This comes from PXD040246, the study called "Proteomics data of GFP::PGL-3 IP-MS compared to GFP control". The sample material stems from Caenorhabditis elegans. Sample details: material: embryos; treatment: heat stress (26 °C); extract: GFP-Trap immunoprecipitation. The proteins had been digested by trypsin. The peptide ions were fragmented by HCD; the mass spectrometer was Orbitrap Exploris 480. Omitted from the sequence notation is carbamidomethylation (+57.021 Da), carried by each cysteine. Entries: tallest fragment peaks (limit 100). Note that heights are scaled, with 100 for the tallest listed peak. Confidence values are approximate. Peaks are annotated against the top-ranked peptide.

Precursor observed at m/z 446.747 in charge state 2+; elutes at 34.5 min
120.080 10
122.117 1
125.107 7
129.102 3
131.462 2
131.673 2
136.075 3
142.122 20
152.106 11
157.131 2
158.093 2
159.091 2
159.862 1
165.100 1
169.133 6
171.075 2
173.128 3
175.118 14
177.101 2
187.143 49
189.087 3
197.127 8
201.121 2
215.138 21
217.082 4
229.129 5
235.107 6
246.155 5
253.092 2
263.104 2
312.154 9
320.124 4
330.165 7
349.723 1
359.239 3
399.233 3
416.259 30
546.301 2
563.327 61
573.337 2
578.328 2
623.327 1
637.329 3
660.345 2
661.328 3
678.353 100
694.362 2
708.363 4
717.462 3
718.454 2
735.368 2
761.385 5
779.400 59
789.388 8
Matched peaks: 175.118 y1, 246.155 y2, 359.239 y3, 416.259 y4, 563.327 y5, 678.353 y6, 779.400 y7, 215.138 b2, 330.165 b3, 158.093 y1-NH3, 229.129 y2-NH3, 399.233 y4-NH3, 546.301 y5-NH3, 660.345 y6-H2O, 661.328 y6-NH3, 761.385 y7-H2O, 197.127 b2-H2O, 312.154 b3-H2O, 187.143 a2, 189.087 internal TD-CO, 217.082 internal TD, 320.124 internal DFG, 120.080 Imm-F
Proposed sequence: LTDFGLAR [99%]
Calculated monoisotopic mass: 891.4814 Da
Intensity explained: 79%
Bond coverage: 7 of 7
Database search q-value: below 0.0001
From protein: Cyclin-dependent kinase 7 (cdk-7, G5EFV5)
Protein positions: 146-153
Stretches of unproven order: none